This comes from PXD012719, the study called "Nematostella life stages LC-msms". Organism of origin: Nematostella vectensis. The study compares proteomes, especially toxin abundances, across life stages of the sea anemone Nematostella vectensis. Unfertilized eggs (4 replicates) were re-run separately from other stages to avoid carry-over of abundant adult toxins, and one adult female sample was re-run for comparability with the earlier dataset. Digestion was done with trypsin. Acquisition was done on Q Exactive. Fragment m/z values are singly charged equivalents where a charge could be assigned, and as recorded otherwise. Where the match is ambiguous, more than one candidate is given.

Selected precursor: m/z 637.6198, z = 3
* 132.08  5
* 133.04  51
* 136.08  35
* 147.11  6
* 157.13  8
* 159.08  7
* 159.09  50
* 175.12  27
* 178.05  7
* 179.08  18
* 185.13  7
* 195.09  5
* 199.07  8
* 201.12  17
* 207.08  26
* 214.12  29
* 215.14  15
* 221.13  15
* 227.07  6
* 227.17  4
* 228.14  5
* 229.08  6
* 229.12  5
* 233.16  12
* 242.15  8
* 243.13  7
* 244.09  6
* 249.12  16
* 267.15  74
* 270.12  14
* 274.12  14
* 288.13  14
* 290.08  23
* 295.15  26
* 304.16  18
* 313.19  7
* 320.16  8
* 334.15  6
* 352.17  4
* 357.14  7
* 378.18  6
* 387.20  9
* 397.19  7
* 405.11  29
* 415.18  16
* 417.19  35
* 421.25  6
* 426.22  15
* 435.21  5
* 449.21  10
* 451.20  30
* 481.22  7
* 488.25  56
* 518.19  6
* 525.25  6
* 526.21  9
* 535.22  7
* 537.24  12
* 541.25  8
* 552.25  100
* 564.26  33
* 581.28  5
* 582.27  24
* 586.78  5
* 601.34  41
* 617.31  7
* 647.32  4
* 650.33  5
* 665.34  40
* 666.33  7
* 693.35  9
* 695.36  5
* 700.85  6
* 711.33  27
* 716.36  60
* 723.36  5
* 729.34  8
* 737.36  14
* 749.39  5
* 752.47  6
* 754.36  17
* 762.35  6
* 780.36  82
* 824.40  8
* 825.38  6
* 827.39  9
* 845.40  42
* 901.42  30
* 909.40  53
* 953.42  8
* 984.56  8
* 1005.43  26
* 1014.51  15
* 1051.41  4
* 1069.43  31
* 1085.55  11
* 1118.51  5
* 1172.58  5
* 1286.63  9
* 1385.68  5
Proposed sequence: FFWTFLC[Carbamidomethyl]EDLTM[Oxidation]ER
How sure: confident, 99%
Runners-up: n/a
PTMs: carbamidomethylation on C7 and oxidation on M12; Molecular formula: C88H123N19O25S2; Monoisotopic mass: 1909.8379 Da; Mass error: -0.2 ppm; Share of listed intensity explained: 58%; Bonds covered: 12 of 13; Protein's organism: Nematostella vectensis; Measured neutral mass: 1909.838 Da; Order taken from the database: none
Fragment assignments: 133.04 = C(cam) immonium; 159.09 = W immonium; 175.12 = y1; 267.15 = a2; 295.15 = b2; 304.16 = y2; 387.20 = y3-CH4SO; 405.11 = int C[Carbamidomethyl]ED; 417.19 = int FWT-H2O; 435.21 = int FWT; 451.20 = y3; 481.22 = b3; 488.25 = y4-CH4SO; 518.19 = int LC[Carbamidomethyl]ED; 526.21 = y8-H2O²⁺; 535.22 = y8²⁺; 552.25 = y4; 564.26 = b4-H2O; 582.27 = b4; 647.32 = y5-H2O; 665.34 = y5; 711.33 = b5-H2O; 716.36 = y6-CH4SO; 729.34 = b5; 762.35 = y6-H2O; 780.36 = y6; 845.40 = y7-CH4SO; 909.40 = y7; 1005.43 = y8-CH4SO; 1051.41 = y8-H2O; 1069.43 = y8; 1118.51 = y9-CH4SO